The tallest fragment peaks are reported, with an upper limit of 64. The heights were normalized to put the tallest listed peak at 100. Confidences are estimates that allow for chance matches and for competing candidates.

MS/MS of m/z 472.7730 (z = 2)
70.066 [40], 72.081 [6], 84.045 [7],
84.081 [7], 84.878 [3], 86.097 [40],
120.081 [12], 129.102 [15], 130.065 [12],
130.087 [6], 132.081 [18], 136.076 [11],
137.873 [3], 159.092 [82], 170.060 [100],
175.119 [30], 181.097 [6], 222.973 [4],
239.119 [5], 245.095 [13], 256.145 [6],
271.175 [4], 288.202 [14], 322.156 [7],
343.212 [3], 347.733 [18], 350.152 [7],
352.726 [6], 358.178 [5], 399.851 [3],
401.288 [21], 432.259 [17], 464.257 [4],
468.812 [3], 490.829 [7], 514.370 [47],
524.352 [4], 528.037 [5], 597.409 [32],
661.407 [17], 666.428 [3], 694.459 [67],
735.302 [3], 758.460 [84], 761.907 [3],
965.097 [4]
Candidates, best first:
#1 WPM(ox)IILR (prob. 99%)
Modifications: oxidation on M3
Calculated mass: 943.5313 Da
Precursor error: +0.1 ppm
Matched intensity: 62%
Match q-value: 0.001
Protein's organism: Verticillium dahliae
Stretches of unproven order: none
Annotated peaks: {"70.07": "immonium P", "86.10": "immonium L/I", "159.09": "immonium W", "175.12": "y1", "245.10": "int. PM(ox)", "256.15": "a2", "271.18": "y2-17", "288.20": "y2", "358.18": "int. PM(ox)I", "401.29": "y3", "464.26": "precursor-17^2+", "514.37": "y4", "597.41": "y5-64", "661.41": "y5", "694.46": "y6-64", "758.46": "y6"}

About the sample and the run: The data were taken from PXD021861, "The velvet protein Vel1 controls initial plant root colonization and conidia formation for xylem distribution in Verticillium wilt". Source species: Verticillium dahliae JR2. Recorded for this sample: strain: JR2; material: mycelium; medium: potato dextrose medium; time: 72 h growth; extract: GFP-Trap affinity pull-down. Digestion enzyme: trypsin. Data were collected on Q Exactive HF. Note that fragments of known charge are reported as if singly charged.